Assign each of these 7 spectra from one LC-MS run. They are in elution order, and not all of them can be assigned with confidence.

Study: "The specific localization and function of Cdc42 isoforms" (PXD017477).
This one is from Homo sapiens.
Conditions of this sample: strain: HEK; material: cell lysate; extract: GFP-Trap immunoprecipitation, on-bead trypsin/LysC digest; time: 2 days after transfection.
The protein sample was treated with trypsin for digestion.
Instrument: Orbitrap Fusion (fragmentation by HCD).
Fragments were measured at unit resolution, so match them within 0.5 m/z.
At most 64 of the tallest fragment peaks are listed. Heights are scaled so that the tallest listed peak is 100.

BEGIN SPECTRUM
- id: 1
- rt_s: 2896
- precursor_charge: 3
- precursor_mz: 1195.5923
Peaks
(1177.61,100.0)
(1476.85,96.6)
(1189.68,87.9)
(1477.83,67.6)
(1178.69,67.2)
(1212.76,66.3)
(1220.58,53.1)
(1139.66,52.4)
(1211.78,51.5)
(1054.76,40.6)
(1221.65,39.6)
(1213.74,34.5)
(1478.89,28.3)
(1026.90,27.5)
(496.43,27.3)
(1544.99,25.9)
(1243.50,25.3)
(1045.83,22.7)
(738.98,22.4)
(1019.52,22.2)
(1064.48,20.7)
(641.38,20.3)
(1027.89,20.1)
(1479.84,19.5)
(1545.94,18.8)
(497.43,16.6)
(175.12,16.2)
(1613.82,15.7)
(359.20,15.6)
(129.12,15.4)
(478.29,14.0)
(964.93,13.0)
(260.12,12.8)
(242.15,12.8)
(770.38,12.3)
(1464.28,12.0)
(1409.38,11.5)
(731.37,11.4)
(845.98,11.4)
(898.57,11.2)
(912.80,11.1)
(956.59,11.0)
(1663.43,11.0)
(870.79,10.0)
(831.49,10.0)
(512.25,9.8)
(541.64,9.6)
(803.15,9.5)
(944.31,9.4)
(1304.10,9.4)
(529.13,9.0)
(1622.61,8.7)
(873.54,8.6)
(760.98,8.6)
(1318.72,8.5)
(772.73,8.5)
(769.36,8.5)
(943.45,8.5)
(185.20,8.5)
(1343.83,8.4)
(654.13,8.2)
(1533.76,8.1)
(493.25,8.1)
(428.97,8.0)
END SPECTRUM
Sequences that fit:
1. VLQHYQ[Deamidated]ESDKGEELGPGNVQKEVSSSFDHVIK (prob. 30%)
2. VLQHYQESDKGEELGPGNVQKEVSSSFDHVIK via the M+1 peak (prob. 20%)
3. VLQHYQESDKGEELGPGN[Deamidated]VQKEVSSSFDHVIK (prob. 15%)
4. VLQHYQESDKGEELGPGNVQ[Deamidated]KEVSSSFDHVIK (prob. 15%)
5. something else (prob. 20%)
Peak assignments, taking the likeliest candidate: 129.12 is y1-H2O, 185.20 is a2, 242.15 is y2-H2O, 260.12 is y2, 359.20 is y3, 478.29 is b4, 496.43 is y4, 641.38 is b5, 770.38 is b6, 943.45 is b26³⁺, 964.93 is y18²⁺, 1019.52 is y9, 1189.68 is p-H2O³⁺, 1211.78 is b10-H2O, 1212.76 is b10-NH3, 1213.74 is b10-NH3 iso1, 1343.83 is y25²⁺, 1613.82 is b29²⁺ or y29-H2O²⁺, 1663.43 is b30²⁺

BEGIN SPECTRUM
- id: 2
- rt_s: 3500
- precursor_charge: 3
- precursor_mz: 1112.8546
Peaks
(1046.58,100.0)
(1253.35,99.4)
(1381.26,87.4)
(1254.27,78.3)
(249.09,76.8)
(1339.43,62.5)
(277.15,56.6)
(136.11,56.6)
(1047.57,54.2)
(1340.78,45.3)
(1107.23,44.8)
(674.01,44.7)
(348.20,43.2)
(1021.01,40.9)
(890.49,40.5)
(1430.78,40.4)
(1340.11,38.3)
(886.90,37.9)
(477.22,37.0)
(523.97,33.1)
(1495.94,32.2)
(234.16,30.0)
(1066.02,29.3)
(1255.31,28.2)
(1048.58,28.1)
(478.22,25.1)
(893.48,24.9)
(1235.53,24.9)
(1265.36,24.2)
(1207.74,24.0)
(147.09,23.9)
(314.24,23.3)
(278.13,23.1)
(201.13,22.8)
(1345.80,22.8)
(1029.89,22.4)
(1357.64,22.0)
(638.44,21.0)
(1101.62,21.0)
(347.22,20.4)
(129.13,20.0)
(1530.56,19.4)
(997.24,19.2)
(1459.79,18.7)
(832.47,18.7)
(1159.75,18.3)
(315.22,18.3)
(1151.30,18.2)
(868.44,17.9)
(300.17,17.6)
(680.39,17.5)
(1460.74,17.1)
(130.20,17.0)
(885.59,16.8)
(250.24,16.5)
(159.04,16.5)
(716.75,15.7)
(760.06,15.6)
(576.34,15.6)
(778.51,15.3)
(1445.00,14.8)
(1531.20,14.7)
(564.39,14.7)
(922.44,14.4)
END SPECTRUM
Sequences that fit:
1. YLAEVACGDDRKQTIDNSQGAYQ[+0.9840]EAFDISK (prob. 50%)
2. YLAEVACGDDRKQ[+0.9840]TIDNSQGAYQEAFDISK (prob. 10%)
3. YLAEVACGDDRKQTIDNSQ[+0.9840]GAYQEAFDISK (prob. 10%)
4. YLAEVACGDDRKQTIDNSQGAYQEAFDISK via the M+1 peak (prob. 5%)
5. something else (prob. 25%)
Peak assignments, taking the likeliest candidate: 129.13 is y1-H2O, 136.11 is imm. Y, 147.09 is y1, 234.16 is y2, 249.09 is a2, 277.15 is b2, 347.22 is y3, 348.20 is b3, 477.22 is b4, 576.34 is b5, 680.39 is y6, 832.47 is b15²⁺, 922.44 is b9, 997.24 is y27³⁺, 1021.01 is y28³⁺, 1101.62 is y9, 1107.23 is p-H2O³⁺, 1345.80 is y24²⁺, 1357.64 is y12, 1381.26 is y25²⁺, 1430.78 is y26²⁺, 1495.94 is b27²⁺, 1530.56 is y28²⁺

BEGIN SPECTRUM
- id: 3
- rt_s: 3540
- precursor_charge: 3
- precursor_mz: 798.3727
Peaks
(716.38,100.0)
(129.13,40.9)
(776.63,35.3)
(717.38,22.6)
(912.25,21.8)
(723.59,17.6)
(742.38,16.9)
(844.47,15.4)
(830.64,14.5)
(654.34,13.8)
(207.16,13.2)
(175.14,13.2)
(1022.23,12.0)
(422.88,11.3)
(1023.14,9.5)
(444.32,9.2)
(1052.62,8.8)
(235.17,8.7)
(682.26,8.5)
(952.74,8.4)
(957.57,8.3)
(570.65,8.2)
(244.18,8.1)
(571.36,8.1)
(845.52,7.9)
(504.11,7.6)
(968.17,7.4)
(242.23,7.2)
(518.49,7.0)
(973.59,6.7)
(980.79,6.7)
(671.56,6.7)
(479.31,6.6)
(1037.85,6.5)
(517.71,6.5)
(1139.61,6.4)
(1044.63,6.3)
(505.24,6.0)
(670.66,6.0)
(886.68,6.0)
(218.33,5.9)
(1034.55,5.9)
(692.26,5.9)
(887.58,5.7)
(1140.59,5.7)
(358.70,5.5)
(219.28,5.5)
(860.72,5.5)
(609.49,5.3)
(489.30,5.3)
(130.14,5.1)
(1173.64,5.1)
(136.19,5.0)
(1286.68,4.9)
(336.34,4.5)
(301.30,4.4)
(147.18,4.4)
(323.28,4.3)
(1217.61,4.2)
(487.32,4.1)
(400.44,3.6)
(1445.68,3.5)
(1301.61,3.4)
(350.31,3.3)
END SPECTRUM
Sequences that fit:
1. IC[+31.9898]ANHYITPMMELKPNAGSDR (prob. 35%)
2. something else (prob. 65%)
Peak assignments: 136.19 is imm. Y, 175.14 is y1, 422.88 is y8²⁺, 479.31 is y9²⁺, 487.32 is y5-H2O, 571.36 is b5, 609.49 is y11²⁺, 716.38 is y7, 717.38 is y7 iso1, 723.59 is y13²⁺, 830.64 is y15²⁺ or b14-H2O²⁺, 844.47 is y8, 845.52 is y8 iso1, 912.25 is y16²⁺, 957.57 is y9, 1052.62 is b19²⁺, 1217.61 is y11, 1445.68 is y13

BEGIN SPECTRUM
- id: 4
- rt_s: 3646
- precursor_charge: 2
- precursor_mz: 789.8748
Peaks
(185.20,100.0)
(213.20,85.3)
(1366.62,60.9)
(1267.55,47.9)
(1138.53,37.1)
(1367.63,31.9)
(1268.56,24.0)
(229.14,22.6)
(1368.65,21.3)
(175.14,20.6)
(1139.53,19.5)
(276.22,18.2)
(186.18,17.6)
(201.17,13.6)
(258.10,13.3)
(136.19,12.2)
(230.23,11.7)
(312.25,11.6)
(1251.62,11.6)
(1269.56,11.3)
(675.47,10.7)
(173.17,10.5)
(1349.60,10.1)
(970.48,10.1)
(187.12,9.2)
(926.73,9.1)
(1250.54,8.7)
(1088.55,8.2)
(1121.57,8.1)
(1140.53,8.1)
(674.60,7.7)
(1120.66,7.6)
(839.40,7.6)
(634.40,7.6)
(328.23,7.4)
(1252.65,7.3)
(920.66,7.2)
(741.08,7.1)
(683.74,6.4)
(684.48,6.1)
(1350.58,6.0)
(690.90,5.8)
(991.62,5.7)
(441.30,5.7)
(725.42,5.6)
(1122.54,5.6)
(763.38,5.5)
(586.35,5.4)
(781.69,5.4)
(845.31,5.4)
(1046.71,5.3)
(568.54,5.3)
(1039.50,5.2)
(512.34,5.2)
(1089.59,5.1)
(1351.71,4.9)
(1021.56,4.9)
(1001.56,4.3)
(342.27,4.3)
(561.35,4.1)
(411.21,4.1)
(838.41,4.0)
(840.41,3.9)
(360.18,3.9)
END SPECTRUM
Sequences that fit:
1. LVVECVM[+15.9949]NNVT[-18.0106]CTR (prob. 20%)
2. LVVECVM[+15.9949]NNVTCT[-18.0106]R (prob. 15%)
3. something else (prob. 65%)
Peak assignments, taking the likeliest candidate: 175.14 is y1, 185.20 is a2, 213.20 is b2, 258.10 is y2-H2O, 276.22 is y2, 312.25 is b3, 441.30 is b4, 561.35 is y5, 634.40 is y11²⁺, 675.47 is y6, 683.74 is y12²⁺, 1001.56 is b9-NH3, 1121.57 is y10-NH3, 1122.54 is y10-NH3 iso1, 1138.53 is y10, 1139.53 is y10 iso1, 1250.54 is y11-NH3, 1267.55 is y11, 1268.56 is y11 iso1, 1349.60 is y12-NH3, 1350.58 is y12-NH3 iso1, 1366.62 is y12, 1367.63 is y12 iso1

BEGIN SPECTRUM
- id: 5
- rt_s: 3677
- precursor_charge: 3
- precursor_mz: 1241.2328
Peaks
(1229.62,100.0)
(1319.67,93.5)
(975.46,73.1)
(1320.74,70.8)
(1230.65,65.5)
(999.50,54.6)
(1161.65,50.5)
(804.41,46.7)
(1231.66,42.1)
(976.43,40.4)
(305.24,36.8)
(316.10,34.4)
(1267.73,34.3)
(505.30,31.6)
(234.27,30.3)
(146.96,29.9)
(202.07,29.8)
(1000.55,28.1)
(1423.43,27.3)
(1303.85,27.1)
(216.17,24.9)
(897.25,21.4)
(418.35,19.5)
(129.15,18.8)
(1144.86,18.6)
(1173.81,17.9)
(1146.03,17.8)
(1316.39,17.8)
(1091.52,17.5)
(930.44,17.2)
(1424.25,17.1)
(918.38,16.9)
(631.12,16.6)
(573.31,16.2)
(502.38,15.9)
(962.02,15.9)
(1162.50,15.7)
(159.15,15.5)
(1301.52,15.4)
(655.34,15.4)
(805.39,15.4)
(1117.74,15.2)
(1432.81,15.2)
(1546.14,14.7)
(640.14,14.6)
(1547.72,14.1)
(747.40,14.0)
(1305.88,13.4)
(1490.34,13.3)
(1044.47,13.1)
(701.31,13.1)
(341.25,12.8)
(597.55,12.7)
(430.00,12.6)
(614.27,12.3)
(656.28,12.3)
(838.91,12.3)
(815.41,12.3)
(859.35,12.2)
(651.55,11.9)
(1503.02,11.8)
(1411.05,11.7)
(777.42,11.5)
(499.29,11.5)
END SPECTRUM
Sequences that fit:
1. NSNWESSASKPVSGWGEGGQN[Deamidated]EIGTWGNGGNASLASK (prob. 50%)
2. NSNWESSASKPVSGWGEGGQ[Deamidated]NEIGTWGNGGNASLASK (prob. 25%)
3. NSNWESSASKPVSGWGEGGQNEIGTWGN[Deamidated]GGNASLASK (prob. 10%)
4. NSNWESSASKPVSGWGEGGQNEIGTWGNGGNASLASK via the M+1 peak (prob. 5%)
Peak assignments, taking the likeliest candidate: 129.15 is y1-H2O, 159.15 is imm. W, 202.07 is b2, 216.17 is y2-H2O, 234.27 is y2, 305.24 is y3, 316.10 is b3, 418.35 is y4, 505.30 is y5, 614.27 is b5-NH3, 631.12 is b5, 701.31 is b6-NH3, 747.40 is y8, 804.41 is y9, 838.91 is y17²⁺, 859.35 is b8-NH3, 918.38 is y10, 975.46 is y11, 976.43 is y11 iso1, 1091.52 is b10, 1161.65 is y12, 1162.50 is y12 iso1, 1267.73 is y26²⁺, 1301.52 is y14-H2O, 1316.39 is y27²⁺, 1319.67 is y14, 1320.74 is y14 iso1, 1432.81 is y15, 1503.02 is y31²⁺, 1546.14 is y32²⁺

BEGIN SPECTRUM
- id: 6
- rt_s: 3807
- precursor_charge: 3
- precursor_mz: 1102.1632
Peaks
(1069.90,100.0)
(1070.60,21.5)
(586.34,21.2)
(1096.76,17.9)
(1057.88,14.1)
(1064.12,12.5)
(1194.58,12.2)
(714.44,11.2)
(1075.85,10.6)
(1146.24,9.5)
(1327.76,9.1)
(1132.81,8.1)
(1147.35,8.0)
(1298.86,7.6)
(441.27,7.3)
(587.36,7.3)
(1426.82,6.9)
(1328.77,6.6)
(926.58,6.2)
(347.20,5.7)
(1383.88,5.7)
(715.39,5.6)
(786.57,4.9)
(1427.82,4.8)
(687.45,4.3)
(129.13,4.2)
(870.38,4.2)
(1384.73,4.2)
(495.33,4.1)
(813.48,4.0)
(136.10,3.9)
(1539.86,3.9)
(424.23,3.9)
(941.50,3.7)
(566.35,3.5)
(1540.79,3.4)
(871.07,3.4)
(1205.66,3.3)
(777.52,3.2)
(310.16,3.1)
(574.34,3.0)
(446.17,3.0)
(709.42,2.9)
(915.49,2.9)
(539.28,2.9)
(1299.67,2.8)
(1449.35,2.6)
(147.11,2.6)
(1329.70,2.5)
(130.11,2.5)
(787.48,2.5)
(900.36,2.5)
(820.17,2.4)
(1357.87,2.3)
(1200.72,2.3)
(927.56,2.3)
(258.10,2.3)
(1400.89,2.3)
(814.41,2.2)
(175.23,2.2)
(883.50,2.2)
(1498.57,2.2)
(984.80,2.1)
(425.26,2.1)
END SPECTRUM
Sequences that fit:
1. T[Phospho]RNSGIWESPELDRNLAEDASSTEAAGGYK (prob. 50%)
2. TRNS[Phospho]GIWESPELDRNLAEDASSTEAAGGYK (prob. 40%)
Peak assignments, taking the likeliest candidate: 129.13 is y1-H2O, 136.10 is imm. Y, 147.11 is y1, 441.27 is b4-H3PO4, 495.33 is y5, 539.28 is b4, 566.35 is y6, 709.42 is b6, 870.38 is y17²⁺, 883.50 is y9, 1069.90 is p-H3PO4³⁺, 1132.81 is b19²⁺ or y22-NH3²⁺, 1205.66 is y23²⁺, 1298.86 is y24²⁺, 1383.88 is y26²⁺, 1449.35 is b28-H3PO4²⁺

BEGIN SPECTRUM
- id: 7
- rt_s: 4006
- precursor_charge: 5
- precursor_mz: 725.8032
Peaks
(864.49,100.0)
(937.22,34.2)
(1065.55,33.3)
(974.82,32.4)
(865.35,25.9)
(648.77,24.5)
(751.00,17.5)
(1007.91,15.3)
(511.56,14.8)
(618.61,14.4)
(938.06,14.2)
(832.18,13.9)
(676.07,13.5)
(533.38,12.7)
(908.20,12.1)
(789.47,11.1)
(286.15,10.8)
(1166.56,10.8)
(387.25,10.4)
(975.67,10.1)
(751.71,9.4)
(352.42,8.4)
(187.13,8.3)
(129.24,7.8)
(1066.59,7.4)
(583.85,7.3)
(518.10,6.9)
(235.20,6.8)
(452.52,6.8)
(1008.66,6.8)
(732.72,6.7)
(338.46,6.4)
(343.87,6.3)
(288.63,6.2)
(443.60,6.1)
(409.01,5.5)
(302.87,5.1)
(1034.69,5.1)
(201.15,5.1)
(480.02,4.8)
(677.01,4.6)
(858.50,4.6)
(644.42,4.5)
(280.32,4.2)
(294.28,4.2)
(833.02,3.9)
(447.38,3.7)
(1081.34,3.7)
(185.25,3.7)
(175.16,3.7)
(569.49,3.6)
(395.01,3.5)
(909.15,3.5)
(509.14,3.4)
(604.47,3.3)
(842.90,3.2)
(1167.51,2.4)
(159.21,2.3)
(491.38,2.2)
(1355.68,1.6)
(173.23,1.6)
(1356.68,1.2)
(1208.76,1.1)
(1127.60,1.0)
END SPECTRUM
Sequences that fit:
1. KKPHIVISMPQDFRPVSSIIDVDILPETHRR via the M+1 peak (prob. 80%)
2. something else (prob. 20%)
Peak assignments: 129.24 is b2²⁺, 175.16 is y1, 302.87 is b5²⁺, 352.42 is b6²⁺, 409.01 is b7²⁺, 452.52 is b8²⁺, 491.38 is b4, 511.56 is y8²⁺, 518.10 is b9²⁺, 604.47 is b5, 618.61 is y10²⁺, 676.07 is y11²⁺, 751.00 is y19³⁺, 832.18 is y21³⁺ or y14²⁺, 864.49 is y22³⁺, 908.20 is y23³⁺ or y7, 937.22 is y24³⁺ or b16²⁺, 1007.91 is y26³⁺, 1034.69 is b9, 1081.34 is b19²⁺